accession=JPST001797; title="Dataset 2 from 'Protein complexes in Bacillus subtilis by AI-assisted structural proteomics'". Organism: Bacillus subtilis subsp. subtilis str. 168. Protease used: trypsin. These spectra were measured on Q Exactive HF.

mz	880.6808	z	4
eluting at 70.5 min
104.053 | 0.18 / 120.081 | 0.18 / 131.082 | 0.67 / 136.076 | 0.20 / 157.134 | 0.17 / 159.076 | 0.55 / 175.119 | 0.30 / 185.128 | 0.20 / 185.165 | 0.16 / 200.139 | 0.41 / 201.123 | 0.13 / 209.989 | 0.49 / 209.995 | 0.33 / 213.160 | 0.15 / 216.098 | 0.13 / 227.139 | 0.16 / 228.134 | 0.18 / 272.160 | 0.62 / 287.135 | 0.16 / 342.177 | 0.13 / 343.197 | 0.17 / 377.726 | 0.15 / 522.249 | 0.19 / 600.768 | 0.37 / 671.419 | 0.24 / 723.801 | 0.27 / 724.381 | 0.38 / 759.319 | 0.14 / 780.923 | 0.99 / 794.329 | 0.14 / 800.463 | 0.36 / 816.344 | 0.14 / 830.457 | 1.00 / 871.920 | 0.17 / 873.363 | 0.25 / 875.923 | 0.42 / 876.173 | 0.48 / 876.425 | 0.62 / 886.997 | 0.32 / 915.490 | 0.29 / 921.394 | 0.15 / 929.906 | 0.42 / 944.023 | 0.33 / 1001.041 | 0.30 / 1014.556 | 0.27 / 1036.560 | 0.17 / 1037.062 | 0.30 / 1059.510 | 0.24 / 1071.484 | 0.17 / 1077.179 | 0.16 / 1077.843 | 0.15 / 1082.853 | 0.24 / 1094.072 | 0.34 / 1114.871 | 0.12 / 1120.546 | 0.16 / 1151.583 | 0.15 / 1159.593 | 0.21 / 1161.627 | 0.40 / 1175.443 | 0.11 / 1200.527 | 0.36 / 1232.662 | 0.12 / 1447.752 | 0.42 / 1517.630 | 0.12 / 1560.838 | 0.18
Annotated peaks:
mz,ion
131.082,a2+
272.160,b3+
876.425,prec-NH3++++
159.076,b2+
876.173,prec-H2O++++
1447.752,y13+
200.139,y3-NH3++
1161.627,y10+
724.381,y13++
600.768,b11++
1200.527,b11+
800.463,y7+
175.119,y1+
915.490,y8+
1014.556,y9+
671.419,y6+
185.128,int AI
136.076,Y immonium
228.134,int NL
104.053,M immonium
120.081,F immonium
157.134,int AI-CO
1071.484,b10+
343.197,b4+
287.135,int SQA
185.165,int LV-CO
213.160,int LV
1151.583,y21-H2O++
342.177,int NNL
216.098,int SQ
1232.662,y11+
ID: SAIANAEHNYEM(ox)DANNLVVSQAFVDEGPTLKR (prob. 90%)
Precursor error: +5.8 ppm | Matched intensity: 51% | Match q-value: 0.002 | Protein: Large ribosomal subunit protein uL22 (rplV, A0AAX3RSH9) | Residues: 53-84 | Order taken from the database: S1-A2, N5-Y10, M12-V19, S20-Q21, G27-K31